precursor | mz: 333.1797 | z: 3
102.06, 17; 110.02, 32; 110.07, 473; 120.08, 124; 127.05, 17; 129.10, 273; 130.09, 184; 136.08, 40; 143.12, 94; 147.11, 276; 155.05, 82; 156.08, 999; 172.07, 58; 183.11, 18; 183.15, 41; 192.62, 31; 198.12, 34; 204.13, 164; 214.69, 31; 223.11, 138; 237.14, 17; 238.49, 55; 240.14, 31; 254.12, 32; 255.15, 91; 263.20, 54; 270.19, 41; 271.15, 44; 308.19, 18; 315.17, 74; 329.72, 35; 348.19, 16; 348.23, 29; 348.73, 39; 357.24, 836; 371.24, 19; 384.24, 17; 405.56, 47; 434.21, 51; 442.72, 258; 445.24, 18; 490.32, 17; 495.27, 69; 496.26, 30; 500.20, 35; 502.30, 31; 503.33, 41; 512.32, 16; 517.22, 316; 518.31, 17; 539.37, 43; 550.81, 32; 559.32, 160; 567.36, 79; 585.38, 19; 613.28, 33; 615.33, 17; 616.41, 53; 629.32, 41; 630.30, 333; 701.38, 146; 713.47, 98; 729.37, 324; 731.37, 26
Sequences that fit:
1. INRMDIVH	98%
Modified residues: none; Mass error: -0.2 ppm; Bond coverage: 5 of 7; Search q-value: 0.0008; Source protein: Ankyrin-2 (Ank2, Q8C8R3); Protein positions: 3593-3600; Species: Mus musculus; Precursor neutral mass: 996.517 Da; Peptide ends: one end was not made by the enzyme
Peak annotations:
y1: 156.08
imm. H: 110.07
b5: 630.30
int(NRMD): 517.22
y7^2+: 442.72
y2: 255.15
y7-17^2+: 434.21
b5-17: 613.28
b3^2+: 192.62
y2-18: 237.14
b3: 384.24

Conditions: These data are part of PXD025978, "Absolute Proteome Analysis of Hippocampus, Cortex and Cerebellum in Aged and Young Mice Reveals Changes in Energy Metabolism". Sample origin: Mus musculus. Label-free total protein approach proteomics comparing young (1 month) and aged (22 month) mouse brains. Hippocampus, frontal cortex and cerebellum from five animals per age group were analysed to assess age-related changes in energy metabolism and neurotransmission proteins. Digestion was done with trypsin. Run on Q Exactive HF, fragmented with HCD.